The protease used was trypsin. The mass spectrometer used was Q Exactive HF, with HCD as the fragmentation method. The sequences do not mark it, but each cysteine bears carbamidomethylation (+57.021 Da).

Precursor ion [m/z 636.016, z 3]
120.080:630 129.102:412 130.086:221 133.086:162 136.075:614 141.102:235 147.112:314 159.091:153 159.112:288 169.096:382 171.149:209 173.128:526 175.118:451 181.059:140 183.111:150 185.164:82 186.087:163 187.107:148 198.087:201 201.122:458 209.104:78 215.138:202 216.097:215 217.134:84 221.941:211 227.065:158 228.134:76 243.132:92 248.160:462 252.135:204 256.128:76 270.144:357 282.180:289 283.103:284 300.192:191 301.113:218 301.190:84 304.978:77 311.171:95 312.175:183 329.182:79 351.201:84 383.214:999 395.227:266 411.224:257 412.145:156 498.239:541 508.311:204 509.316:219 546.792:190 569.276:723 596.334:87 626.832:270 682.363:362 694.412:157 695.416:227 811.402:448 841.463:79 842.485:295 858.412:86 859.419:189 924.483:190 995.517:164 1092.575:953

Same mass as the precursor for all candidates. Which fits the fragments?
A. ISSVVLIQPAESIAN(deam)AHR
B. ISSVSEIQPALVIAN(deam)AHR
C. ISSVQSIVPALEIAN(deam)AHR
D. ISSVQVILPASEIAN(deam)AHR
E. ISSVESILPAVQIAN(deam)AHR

C, that is, ISSVQSIVPALEIAN(deam)AHR.

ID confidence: 0.99
Fragment annotation: 141.102 is internal-PA-CO, 159.112 is internal-SV-CO, 169.096 is internal-PA, 173.128 is a2, 175.118 is y1, 183.111 is b2-H2O, 187.107 is internal-SV, 198.087 is internal-QS-H2O, 201.122 is b2, 209.104 is internal-AH, 215.138 is internal-LE-CO, 216.097 is internal-QS, 228.134 is internal-VQ, 243.132 is internal-LE, 270.144 is b3-H2O, 282.180 is internal-PAL, 300.192 is internal-SIV, 311.171 is internal-QSI-H2O, 312.175 is y2, 329.182 is internal-QSI, 383.214 is y3, 411.224 is internal-PALE, 498.239 is y4, 546.792 is y10²⁺, 569.276 is y5, 596.334 is y11²⁺, 682.363 is y6, 811.402 is y7, 924.483 is y8, 995.517 is y9, 1092.575 is y10